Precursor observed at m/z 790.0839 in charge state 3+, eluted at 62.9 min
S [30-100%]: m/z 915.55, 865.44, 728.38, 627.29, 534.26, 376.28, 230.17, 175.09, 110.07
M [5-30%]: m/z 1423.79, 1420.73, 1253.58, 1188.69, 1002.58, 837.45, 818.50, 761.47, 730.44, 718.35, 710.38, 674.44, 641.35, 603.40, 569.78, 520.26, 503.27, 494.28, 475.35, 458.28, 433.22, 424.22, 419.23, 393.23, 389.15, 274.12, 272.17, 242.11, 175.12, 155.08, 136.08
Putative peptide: (tmt)-TYFSHW(ox)ADLSPGSAQVK(tmt)
Estimated probability: 0.90
Alternative assignments: n/a
Chemical formula: C103[13C]8H164N24[15N]2O31 | Calculated mass: 2367.2265 Da | Precursor mass error: +1.4 ppm | Bonds covered: 15 of 16 | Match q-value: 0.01 | Protein: Hemoglobin subunit alpha-B (LOC109201896, A0A669CYL7) | Species: Oreochromis niloticus | Order not fixed by the main ion series: T1-Y2
Interpreted peaks:
110.07 immonium H
136.08 immonium Y
155.08 internal PG
230.17 intact tag
242.11 internal SPG
274.12 internal W(ox)A
376.28 y1
389.15 internal W(ox)AD
424.22 b5-H2O^2+
433.22 b5^2+
458.28 y7^2+
475.35 y2
494.28 b2
534.26 b6^2+
569.78 b7^2+
603.40 y3
627.29 b8^2+
641.35 b3
674.44 y4
710.38 b4-H2O
718.35 b10-H2O^2+
728.38 b4
761.47 y5
818.50 y6
837.45 a5
865.44 b5
915.55 y7
1002.58 y8
1253.58 b8

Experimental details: Taxon: Oreochromis niloticus niloticus. Conditions of this sample: fraction: 5. Digestion enzyme: trypsin. Instrument: Q Exactive, HCD.